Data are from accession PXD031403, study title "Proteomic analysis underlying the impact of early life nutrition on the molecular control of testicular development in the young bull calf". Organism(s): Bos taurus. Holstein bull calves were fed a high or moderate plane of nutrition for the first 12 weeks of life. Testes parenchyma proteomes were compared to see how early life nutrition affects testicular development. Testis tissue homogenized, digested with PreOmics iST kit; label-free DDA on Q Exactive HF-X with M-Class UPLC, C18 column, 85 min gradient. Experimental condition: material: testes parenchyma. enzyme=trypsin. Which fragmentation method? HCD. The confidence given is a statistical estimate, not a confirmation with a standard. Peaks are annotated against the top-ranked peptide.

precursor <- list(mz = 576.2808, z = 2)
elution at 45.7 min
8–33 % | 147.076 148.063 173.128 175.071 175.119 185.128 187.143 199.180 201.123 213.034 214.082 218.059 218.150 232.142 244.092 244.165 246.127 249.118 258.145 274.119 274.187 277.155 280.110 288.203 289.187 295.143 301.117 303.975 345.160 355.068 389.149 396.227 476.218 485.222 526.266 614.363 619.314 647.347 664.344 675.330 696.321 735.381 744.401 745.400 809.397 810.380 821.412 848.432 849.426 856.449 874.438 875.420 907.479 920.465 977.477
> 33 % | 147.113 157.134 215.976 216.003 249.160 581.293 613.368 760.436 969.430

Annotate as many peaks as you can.
147.076 → a2+
147.113 → y1+
175.071 → b2+
201.123 → y2-NH3+
214.082 → b3-H2O+
218.150 → y2+
289.187 → y3+
396.227 → internal PNIA
613.368 → y6+
760.436 → y7+
920.465 → y8+

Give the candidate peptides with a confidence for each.
SSGC[Carbamidomethyl]FPNIAAK
Assignment confidence: 99%

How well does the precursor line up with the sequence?
From the calculated m/z, 576.2793, an error of +2.6 ppm follows.

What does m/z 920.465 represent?
That peak, m/z 920.465, is y8+: the last 8 residues (CFPNIAAK), charge 1+.

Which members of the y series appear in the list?
y1, y2, y3, y6, y7 and y8.

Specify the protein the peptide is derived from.
FUBP3 protein (FUBP3, A6QP83), residues 457 to 467.